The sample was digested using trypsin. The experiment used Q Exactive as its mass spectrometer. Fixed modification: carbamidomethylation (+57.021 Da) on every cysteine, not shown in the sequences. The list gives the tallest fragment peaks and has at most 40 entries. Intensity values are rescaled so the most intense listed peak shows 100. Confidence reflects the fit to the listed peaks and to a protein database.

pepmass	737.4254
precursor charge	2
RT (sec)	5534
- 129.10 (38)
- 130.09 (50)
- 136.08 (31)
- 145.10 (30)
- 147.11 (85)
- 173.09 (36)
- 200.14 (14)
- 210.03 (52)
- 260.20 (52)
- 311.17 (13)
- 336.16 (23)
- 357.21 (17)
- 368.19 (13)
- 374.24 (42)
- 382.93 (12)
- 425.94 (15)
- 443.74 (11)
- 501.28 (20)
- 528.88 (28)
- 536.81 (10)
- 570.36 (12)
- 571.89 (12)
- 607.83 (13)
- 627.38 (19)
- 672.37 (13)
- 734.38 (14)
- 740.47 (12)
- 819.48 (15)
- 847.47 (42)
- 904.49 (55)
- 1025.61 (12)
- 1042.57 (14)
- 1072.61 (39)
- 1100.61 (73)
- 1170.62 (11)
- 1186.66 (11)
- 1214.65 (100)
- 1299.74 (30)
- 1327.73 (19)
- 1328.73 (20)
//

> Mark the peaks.
  1214.65 b11
  147.11 y1
  1100.61 b10
  904.49 b8
  260.20 y2
  130.09 y1-17
  374.24 y3
  847.47 b7
  1072.61 a10
  129.10 y1-18
  173.09 b2
  136.08 Y immonium
  145.10 a2
  1299.74 a12
  336.16 b3
  501.28 b9^2
  1328.73 b12 13C
  627.38 y6
  1327.73 b12
  357.21 y3-17
  734.38 b6
  368.19 int. GPVN
  311.17 int. PVN
  607.83 b11^2
  570.36 y5
  740.47 y7
  1025.61 y9
  443.74 b8-18^2
  1186.66 a11

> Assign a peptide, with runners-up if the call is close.
TAYLREIGPVNIK
Confidence: 99%

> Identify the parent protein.
Uncharacterized protein (C4B63_21g41, A0A2V2VGP1, Trypanosoma cruzi), residues 60 to 72; number of other genes with the same peptide: 2.

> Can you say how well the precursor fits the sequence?
m/z calculated: 737.4248. Resulting error: +0.8 ppm.